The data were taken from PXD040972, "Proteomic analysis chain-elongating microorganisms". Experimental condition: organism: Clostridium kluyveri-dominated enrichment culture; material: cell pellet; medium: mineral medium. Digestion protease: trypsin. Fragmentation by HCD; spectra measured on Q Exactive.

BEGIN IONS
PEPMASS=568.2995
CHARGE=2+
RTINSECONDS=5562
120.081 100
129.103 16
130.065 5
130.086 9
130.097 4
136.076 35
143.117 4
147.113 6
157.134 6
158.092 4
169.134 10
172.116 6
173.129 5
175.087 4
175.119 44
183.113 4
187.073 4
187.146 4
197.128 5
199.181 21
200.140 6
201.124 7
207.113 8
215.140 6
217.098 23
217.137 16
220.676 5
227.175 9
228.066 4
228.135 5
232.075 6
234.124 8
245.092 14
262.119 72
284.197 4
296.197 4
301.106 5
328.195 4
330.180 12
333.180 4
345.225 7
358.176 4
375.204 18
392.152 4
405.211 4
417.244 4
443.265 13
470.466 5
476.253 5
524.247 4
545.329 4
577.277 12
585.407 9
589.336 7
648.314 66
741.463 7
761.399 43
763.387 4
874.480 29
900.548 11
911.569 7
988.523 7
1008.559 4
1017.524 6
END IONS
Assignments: 120.081 is immonium F; 158.092 is y(1)-NH3; 175.119 is y(1); 199.181 is int. IL-CO; 200.140 is int. NI-CO; 227.175 is int. IL; 228.135 is int. NI; 234.124 is a(2); 245.092 is b(2)-NH3; 262.119 is b(2); 358.176 is b(3)-NH3; 375.204 is b(3); 648.314 is b(5); 761.399 is b(6); 874.480 is y(7); 988.523 is y(8)
Putative IDs: {"FNILC(cam)IAER": "favoured"}